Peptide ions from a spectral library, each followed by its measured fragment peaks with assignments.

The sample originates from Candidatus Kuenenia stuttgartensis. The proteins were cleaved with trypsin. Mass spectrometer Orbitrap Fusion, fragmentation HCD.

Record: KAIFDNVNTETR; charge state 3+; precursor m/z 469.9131
120.082	18	immonium F
129.103	25	?
130.087	9	?
136.077	3	?
147.114	16	?
155.119	3	?
156.078	6	?
157.135	8	AI-CO internal
158.093	5	y1-NH3
169.098	2	?
175.120	16	y1
182.130	3	b2-H2O
183.114	8	b2-NH3
185.130	4	AI internal
186.125	4	NV-CO internal
197.166	4	?
198.089	3	NT-H2O internal
199.182	3	?
200.141	6	b2
201.125	3	?
214.120	3	NV internal
216.099	5	NT internal
226.120	2	?
227.152	4	?
230.079	5	DN internal
231.099	2	TE internal
231.151	2	?
233.166	4	IF-CO internal
241.149	3	?
246.183	10	?
259.142	8	y2-NH3
261.161	3	IF internal
263.104	6	FD internal
266.115	2	?
271.153	4	?
276.168	53	y2
279.139	5	?
284.126	2	?
285.230	3	a3
295.215	8	b3-H2O
296.199	3	b3-NH3
298.171	6	?
301.650	4	y5-H2O++
302.142	3	y5-NH3++
313.225	20	b3
347.705	3	?
377.148	9	FDN internal
387.201	6	y3-H2O
405.212	19	y3
410.242	3	?
412.186	2	?
413.185	3	?
431.192	7	?
432.300	2	a4
460.295	16	b4
461.780	3	?
462.235	4	?
476.217	2	FDNV internal
481.291	6	?
488.249	3	y4-H2O
490.233	4	IFDN internal
506.260	47	y4
516.245	4	?
525.269	2	?
529.317	3	?
541.242	2	?
557.272	4	?
557.312	7	b5-H2O
559.254	5	?
575.323	28	b5
576.281	4	?
585.267	7	?
585.307	3	?
586.248	3	?
595.335	41	?
602.293	27	y5-H2O
603.276	41	y5-NH3
613.261	2	?
620.304	100	y5
630.289	2	?
631.271	4	?
644.344	5	?
654.329	10	?
661.371	3	a6
666.409	22	?
671.356	5	b6-H2O
672.339	31	b6-NH3
677.377	3	?
689.366	42	b6
694.404	44	?
702.345	4	y6-NH3
712.328	2	?
719.373	5	y6
729.357	3	?
760.440	3	a7
765.478	14	?
788.435	9	b7
793.473	19	?
914.389	3	?
1061.463	3	?
Match confidence: very strong

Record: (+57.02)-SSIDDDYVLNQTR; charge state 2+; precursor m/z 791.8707
136.077	2	immonium Y
137.619	3	?
141.067	3	?
150.185	1	?
159.077	4	?
160.044	1	?
168.078	1	?
169.062	1	?
173.130	4	SI-CO internal
173.471	1	?
175.061	1	?
175.120	6	y1
178.054	5	?
185.166	2	VL-CO internal
186.088	21	?
187.072	15	?
196.073	16	?
197.057	2	?
201.125	3	SI internal
204.099	9	a2
210.027	2	?
213.161	2	VL internal
214.084	41	b2-H2O
229.120	3	ID internal
232.094	25	b2
254.151	1	?
260.042	1	?
272.162	1	?
276.020	2	?
276.168	9	y2
282.146	2	?
292.131	1	?
299.173	5	?
300.157	2	?
310.142	1	?
316.152	1	SID internal
327.168	11	b3-H2O
344.147	2	IDD internal
345.179	2	b3
346.090	4	DDD internal
387.201	2	y3-NH3
394.126	1	DDY internal
404.227	11	y3
415.185	2	?
431.179	1	SIDD internal
441.164	1	?
442.196	1	b4-H2O
459.175	6	IDDD internal
460.206	7	b4
481.159	1	?
501.245	4	y4-NH3
509.154	4	DDDY internal
518.271	36	y4
528.197	1	?
546.207	1	?
557.223	1	b5-H2O
575.234	5	b5
594.244	2	?
608.224	3	?
614.329	4	y5-NH3
622.239	2	?
627.229	2	?
631.356	64	y5
642.324	2	?
645.238	2	?
654.240	2	?
672.251	8	b6-H2O
690.262	20	b6
713.398	2	y6-NH3
721.308	2	?
730.425	43	y6
807.321	1	?
808.303	2	?
817.305	1	?
818.288	1	?
825.331	4	a7
835.315	3	b7-H2O
836.297	4	?
853.326	8	b7
876.462	2	y7-NH3
893.489	43	y7
935.369	1	?
952.395	3	b8
988.527	3	?
991.490	1	y8-NH3
1008.517	32	y8
1105.534	1	y9-H2O
1106.518	2	y9-NH3
1123.544	37	y9
1220.561	5	y10-H2O
1221.547	6	y10-NH3
1238.572	100	y10
1248.556	2	?
1333.644	2	y11-H2O
1334.634	3	y11-NH3
1351.656	43	y11
1420.678	2	y12-H2O
1438.688	7	y12
1448.674	3	?
Match confidence: strong